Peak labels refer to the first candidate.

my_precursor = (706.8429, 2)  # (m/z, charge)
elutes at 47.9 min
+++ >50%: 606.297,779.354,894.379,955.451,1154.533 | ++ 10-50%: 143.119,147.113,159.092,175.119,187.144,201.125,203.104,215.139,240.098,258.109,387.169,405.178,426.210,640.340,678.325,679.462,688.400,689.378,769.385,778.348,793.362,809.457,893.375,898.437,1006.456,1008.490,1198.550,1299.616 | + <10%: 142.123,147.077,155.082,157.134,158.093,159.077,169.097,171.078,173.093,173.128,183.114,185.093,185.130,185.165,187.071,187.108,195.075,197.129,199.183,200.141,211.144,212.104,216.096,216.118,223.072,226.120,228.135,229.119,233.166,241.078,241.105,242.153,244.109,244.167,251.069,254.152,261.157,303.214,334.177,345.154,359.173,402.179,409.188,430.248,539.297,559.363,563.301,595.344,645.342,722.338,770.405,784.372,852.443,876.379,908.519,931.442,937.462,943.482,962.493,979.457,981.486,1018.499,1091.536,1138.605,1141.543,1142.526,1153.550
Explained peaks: {"175.119": "y1 +R", "426.210": "y4 +PD(-h2o)G", "539.297": "y5 +L", "640.340": "y6 +T", "769.385": "y7 +E", "898.437": "y8 +E", "955.451": "y9 +G", "1198.550": "y11 +GW", "215.139": "b2 +IT", "158.093": "y1-NH3", "409.188": "y4-NH3", "197.129": "b2-H2O", "254.152": "b3-H2O", "187.144": "a2", "244.167": "a3", "345.154": "internal-TGW", "402.179": "internal-TGWG", "159.092": "imm. W"}
Shortlist:
  ITGWGEETLPD(-h2o)GR [strong]
Mods: dehydration on D11
Calculated monoisotopic mass: 1411.6732 Da
Share of listed intensity explained: 31%
Bonds covered: 8 of 12
Order not fixed by the main ion series: I1-T2, G3-W4, P10-G12

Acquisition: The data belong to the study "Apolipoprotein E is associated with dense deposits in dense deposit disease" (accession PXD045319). The sample is from Homo sapiens. Enzyme used for proteolysis: trypsin.